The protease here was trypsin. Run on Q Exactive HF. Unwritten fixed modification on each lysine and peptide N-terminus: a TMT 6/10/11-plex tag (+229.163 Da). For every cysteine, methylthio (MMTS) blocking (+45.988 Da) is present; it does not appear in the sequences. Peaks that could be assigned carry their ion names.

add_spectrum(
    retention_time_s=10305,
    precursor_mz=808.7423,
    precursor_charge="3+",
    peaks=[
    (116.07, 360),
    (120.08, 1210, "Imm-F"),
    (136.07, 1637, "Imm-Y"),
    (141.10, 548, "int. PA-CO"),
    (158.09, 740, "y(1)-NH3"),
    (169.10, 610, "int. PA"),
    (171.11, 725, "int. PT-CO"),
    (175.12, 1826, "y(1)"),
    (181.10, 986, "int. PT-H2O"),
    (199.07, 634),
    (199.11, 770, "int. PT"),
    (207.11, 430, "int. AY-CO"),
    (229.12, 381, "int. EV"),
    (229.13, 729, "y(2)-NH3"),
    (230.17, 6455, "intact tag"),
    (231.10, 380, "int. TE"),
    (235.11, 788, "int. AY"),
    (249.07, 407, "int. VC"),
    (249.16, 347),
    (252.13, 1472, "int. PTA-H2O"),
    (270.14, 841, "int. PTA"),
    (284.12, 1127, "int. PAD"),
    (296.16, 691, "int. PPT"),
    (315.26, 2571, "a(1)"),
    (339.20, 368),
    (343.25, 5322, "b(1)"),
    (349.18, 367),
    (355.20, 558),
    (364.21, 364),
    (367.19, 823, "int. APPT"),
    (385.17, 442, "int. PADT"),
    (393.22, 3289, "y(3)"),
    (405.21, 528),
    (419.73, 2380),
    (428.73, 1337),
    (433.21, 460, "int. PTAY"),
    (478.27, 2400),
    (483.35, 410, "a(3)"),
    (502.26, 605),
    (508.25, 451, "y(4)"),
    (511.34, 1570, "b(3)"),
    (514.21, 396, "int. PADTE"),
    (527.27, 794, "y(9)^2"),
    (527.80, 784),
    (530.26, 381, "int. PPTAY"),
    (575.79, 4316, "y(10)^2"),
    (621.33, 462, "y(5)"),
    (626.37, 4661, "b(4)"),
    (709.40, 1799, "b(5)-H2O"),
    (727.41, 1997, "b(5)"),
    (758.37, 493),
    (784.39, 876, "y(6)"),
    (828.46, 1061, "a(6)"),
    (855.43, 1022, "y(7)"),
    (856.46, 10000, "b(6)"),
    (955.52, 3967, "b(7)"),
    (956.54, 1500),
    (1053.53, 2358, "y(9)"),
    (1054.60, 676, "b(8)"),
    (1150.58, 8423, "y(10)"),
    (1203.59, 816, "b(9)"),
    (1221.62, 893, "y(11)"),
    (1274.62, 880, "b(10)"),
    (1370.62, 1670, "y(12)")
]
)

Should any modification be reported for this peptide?
No, nothing to report.

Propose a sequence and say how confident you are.
#1 LPADTEVVCAPPTAYIDFAR (0.99)

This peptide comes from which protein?
Triosephosphate isomerase (Tpi1, P48500, Rattus norvegicus), residues 34 to 53; number of other genes with the same peptide: 1.

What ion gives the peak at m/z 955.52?
The annotation at m/z 955.52 is b(7), which stands for the first 7 residues (LPADTEV), charge 1+.